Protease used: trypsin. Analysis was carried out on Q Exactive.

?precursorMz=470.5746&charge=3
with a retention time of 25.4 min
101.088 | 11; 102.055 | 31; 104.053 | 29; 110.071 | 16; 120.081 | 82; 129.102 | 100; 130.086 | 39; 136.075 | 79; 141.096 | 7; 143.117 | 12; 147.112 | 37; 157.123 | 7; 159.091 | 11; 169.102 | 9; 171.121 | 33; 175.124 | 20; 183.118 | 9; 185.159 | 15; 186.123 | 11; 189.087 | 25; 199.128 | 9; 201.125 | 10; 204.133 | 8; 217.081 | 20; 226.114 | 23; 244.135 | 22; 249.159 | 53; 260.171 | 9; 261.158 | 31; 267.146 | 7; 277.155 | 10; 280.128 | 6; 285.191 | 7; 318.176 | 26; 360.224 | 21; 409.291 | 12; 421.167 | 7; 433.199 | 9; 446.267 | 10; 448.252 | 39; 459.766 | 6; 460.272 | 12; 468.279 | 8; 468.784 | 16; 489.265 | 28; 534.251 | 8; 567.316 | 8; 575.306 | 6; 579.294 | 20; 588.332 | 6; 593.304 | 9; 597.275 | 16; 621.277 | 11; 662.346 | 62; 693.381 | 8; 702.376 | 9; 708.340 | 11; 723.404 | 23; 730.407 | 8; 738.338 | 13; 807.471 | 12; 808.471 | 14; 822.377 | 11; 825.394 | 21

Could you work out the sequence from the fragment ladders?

For precursor m/z 470.5746 and charge 3+: neutral mass 1408.702 Da.

Reading from the C-terminal end, the y series starts at water plus a proton (19.018):
y1 147.112: +128.094 = K
y2 261.158: +114.046 = N
y3 360.224: +99.066 = V
y4 489.265: +129.041 = E
y5 588.332: +99.067 = V
y6 702.376: +114.044 = N
Subtract the last y ion from the whole peptide (MH+): 707.33 = an unresolved gap

b series, read from the N-terminus, starting from a proton (1.007):
b2 186.123: +185.116 = perhaps G + K (order unknown)
b3 285.191: +99.068 = V
b4 448.252: +163.061 = Y
b5 579.294: +131.042 = M
b6 708.340: +129.046 = E
b7 822.377: +114.037 = N

Putting the steps together: {185.116}VYMENVEVNK. This is not a full sequence.

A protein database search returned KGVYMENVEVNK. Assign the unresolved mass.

Gap 185.116 -> KG (185.116)
Whole peptide: calculated 1408.702 Da, measured 1408.702.

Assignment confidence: 0.99
Ions assigned: y1 at 147.112, y2 at 261.158, y3 at 360.224, y4 at 489.265, y5 at 588.332, y6 at 702.376, b2 at 186.123, b3 at 285.191, b4 at 448.252, b5 at 579.294, b6 at 708.340, b7 at 822.377, y1-H2O at 129.102, y1-NH3 at 130.086, Imm-E at 102.055, Imm-M at 104.053, Imm-Y at 136.075